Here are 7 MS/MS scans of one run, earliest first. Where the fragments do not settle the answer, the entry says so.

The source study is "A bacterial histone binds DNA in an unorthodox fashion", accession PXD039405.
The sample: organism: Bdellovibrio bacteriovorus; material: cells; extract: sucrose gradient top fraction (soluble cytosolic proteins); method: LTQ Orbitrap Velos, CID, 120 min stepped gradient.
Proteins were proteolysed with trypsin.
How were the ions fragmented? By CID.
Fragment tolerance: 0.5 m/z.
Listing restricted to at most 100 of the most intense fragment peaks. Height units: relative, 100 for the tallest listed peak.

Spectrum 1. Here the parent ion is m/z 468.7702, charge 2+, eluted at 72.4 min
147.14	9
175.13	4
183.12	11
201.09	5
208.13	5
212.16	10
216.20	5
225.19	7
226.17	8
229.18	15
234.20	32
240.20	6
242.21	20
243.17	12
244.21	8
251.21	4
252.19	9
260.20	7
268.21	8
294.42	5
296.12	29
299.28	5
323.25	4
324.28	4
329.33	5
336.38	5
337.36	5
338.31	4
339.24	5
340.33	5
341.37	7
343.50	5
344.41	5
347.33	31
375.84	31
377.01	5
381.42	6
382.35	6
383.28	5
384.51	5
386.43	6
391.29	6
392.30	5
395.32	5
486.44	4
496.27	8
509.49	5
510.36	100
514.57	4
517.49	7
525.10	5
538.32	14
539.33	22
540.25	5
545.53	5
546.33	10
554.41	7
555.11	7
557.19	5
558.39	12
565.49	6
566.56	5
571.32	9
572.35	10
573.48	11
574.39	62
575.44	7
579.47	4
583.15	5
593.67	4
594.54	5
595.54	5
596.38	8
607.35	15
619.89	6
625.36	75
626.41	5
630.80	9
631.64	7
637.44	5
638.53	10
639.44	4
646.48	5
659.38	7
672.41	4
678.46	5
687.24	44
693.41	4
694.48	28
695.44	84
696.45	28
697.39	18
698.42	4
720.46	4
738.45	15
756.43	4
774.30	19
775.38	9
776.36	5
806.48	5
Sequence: none found
Precursor neutral mass: 935.526 Da

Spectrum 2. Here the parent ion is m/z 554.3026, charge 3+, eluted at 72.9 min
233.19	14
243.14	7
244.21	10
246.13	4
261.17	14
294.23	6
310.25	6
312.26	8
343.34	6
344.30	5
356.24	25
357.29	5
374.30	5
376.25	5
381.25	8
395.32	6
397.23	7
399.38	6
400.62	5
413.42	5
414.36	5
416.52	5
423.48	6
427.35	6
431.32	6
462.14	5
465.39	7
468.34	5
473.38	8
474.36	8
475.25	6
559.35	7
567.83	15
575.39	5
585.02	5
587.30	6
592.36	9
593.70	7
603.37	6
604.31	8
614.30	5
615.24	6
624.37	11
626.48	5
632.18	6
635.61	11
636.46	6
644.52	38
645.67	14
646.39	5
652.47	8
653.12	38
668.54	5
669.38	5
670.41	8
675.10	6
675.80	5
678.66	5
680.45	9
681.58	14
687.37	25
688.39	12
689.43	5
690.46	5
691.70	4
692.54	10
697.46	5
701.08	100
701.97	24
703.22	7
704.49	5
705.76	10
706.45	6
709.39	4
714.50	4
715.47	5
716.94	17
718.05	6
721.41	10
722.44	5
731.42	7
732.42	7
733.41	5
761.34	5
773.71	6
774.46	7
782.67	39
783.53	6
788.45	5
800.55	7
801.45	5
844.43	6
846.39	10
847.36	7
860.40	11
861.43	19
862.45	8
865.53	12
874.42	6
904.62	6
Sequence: no peptide assigned
Precursor neutral mass: 1659.886 Da

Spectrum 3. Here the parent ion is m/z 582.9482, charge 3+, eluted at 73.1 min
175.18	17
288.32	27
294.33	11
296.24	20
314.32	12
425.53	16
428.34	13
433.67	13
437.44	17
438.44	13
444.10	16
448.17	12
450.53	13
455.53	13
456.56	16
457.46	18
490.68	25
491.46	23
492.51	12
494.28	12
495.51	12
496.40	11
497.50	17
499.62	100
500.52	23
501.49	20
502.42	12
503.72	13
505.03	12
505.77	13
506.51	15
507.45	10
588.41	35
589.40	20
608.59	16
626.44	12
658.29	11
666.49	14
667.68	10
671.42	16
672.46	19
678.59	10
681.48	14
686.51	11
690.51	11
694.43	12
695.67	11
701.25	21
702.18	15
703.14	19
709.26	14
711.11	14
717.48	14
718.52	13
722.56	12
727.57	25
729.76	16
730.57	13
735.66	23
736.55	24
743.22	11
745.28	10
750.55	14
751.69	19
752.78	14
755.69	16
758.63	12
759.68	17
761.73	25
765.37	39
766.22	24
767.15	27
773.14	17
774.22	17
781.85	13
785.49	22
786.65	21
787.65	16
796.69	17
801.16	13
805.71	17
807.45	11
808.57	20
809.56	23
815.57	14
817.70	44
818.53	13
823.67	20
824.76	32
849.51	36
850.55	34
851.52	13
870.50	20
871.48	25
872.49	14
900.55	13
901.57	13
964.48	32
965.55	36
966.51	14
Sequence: no reliable match
Precursor neutral mass: 1745.823 Da

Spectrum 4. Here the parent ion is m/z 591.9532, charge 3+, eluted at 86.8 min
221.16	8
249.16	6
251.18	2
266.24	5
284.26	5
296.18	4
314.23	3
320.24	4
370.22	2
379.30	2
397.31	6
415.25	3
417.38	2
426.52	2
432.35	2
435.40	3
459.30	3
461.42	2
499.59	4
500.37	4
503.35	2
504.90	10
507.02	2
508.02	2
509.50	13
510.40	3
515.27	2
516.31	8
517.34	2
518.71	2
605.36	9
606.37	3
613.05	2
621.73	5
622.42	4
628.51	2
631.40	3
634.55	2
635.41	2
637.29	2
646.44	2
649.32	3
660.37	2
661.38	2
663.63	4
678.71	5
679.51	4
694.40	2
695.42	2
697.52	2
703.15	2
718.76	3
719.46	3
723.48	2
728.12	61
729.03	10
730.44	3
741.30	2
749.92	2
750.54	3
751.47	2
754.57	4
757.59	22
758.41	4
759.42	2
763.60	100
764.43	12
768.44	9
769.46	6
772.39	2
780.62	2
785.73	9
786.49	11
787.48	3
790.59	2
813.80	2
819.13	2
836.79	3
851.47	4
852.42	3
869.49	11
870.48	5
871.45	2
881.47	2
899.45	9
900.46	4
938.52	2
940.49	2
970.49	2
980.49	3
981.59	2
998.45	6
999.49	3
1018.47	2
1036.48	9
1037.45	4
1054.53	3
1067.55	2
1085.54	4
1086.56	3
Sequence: TFAPDC[+57.0215]HSVIEDGVVK
Certainty: highly likely, 95%
Modifications: carbamidomethylation on C6
Formula: C77H120N20O26S
Cleavages seen: 2 of 15
Precursor neutral mass: 1772.838 Da
Interpreted peaks: 728.12 y(13)^2+; 763.60 y(14)^2+; 509.50 y(14)^3+; 249.16 b(2); 320.24 b(3); 221.16 a(2)

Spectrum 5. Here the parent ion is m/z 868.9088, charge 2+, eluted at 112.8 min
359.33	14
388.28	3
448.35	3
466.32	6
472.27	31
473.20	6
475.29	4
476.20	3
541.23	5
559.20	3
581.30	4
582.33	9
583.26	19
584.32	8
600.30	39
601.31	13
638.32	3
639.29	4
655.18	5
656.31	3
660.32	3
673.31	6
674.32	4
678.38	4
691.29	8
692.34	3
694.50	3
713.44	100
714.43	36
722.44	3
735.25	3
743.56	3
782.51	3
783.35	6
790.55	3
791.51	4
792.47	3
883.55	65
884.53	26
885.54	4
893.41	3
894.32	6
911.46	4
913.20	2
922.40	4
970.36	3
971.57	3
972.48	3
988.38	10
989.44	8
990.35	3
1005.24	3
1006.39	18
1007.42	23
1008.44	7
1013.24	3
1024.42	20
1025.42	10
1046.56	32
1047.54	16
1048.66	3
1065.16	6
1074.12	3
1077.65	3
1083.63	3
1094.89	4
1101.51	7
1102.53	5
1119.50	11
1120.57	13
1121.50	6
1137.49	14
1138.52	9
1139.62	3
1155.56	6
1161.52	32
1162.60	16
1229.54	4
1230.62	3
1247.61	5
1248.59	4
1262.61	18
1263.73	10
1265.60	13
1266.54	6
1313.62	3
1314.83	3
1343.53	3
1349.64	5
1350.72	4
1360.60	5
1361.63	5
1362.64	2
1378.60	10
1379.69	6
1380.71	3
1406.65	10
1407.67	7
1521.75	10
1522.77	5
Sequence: none found
Precursor neutral mass: 1735.803 Da

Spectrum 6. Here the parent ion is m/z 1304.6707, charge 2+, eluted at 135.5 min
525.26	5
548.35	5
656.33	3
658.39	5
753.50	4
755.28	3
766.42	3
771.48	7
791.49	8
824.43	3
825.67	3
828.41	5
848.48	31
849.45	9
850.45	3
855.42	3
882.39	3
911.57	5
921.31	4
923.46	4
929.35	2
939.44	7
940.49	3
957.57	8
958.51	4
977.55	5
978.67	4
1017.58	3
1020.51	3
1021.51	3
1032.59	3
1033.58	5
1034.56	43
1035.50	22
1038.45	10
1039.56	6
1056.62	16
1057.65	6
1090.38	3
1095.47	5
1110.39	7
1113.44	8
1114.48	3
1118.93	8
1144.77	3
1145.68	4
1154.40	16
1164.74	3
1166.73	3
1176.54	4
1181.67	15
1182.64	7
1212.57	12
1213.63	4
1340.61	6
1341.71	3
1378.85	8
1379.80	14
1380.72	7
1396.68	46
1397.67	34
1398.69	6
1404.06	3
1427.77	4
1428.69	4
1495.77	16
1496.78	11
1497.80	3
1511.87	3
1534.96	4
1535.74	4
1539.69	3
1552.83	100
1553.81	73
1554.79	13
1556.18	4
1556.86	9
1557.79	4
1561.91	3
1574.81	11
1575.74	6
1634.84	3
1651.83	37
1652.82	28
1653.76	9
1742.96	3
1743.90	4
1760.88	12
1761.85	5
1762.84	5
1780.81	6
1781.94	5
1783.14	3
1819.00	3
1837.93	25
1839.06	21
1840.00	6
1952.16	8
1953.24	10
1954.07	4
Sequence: unassigned
Precursor neutral mass: 2607.327 Da

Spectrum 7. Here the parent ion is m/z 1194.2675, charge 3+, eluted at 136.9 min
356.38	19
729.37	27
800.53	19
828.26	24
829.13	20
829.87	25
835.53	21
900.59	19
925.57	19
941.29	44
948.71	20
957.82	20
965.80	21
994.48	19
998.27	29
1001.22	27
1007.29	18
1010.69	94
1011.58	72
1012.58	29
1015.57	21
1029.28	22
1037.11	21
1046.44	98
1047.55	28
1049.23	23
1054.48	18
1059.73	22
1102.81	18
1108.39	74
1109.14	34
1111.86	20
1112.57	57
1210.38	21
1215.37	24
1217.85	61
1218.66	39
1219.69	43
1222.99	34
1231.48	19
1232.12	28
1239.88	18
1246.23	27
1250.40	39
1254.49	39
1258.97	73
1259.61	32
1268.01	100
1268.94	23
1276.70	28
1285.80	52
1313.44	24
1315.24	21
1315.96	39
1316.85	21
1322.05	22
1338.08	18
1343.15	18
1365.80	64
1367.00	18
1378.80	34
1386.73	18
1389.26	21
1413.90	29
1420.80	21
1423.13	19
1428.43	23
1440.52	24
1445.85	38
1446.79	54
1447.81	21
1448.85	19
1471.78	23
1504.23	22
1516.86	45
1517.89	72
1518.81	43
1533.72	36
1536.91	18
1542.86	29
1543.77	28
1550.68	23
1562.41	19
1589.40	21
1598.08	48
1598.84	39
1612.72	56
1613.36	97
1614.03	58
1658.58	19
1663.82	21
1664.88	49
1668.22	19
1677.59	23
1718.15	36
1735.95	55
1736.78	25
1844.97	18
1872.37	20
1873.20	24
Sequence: not identified
Precursor neutral mass: 3579.781 Da